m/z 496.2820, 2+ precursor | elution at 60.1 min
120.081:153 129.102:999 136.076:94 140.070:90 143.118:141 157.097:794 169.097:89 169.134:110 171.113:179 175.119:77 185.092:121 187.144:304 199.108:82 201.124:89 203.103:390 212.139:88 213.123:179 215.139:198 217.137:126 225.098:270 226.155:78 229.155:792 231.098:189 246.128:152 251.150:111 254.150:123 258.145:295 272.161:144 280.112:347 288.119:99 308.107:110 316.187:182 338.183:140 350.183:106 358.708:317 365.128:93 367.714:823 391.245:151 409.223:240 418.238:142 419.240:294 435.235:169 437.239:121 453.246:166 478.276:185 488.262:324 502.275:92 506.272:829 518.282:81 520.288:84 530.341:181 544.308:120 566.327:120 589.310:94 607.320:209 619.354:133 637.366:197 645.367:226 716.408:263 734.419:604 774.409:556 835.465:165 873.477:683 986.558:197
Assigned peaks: y2 +PL = 229.155, y3 +S = 316.187, y4 +H = 453.246, y5 +L = 566.327, y6 +A = 637.366, y7 +P = 734.419, y7++ = 367.714, y8 +T = 835.465, y8++ = 418.238, b2 +GV = 157.097, b3 +T = 258.145, y4-H2O = 435.235, y6-H2O = 619.354, y7-H2O = 716.408, y7-H2O++ = 358.708, a2 = 129.102, PA internal = 169.097, TP-CO internal = 171.113, SP internal = 185.092, TP internal = 199.108, VT internal = 201.124, HS internal = 225.098, LH internal = 251.150, LHS internal = 338.183, PALH internal = 419.240, PALHS internal = 506.272
Top hit: GVTPALHSPL
Conf.: confident
PTMs: none
Chemical formula: C45H74N12O13
Calculated monoisotopic mass: 990.5498 Da
Mass error: -0.4 ppm
Intensity explained: 55%
Organism: Homo sapiens
Residues the ladder does not order: G1-V2, P9-L10

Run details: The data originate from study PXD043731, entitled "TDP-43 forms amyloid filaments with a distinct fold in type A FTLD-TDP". Organism of origin: Homo sapiens. Proteolytic enzyme: chymotrypsin. Recorded with HCD fragmentation (instrument: Orbitrap Eclipse).